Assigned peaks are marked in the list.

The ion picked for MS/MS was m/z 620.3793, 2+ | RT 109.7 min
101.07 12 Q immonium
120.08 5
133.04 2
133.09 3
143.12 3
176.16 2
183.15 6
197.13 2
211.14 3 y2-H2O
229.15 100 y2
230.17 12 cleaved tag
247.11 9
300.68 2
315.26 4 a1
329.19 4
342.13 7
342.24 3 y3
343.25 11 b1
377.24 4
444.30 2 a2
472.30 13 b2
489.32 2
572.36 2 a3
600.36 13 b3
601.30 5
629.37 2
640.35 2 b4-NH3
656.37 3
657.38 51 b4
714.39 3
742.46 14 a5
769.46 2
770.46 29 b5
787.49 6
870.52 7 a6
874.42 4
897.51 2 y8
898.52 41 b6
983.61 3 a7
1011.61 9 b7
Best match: [TMT6plex]-LEQGIQLPL
Estimated probability: 0.99
Mods: a TMT 6/10/11-plex tag on the N-terminus | Formula: C54[13C]4H99N12[15N]O16 | Mass error: +0.3 ppm | Explained intensity: 81% | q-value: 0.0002 | Precursor neutral mass: 1238.744 Da | Order taken from the database: P8-L9

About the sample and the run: The sample material stems from Equus caballus. The sample: material: saliva; mixed conditions: acute abdominal disease and healthy horses with pooled internal standard. The peptides result from digestion with trypsin. The spectra were recorded on Q Exactive Plus.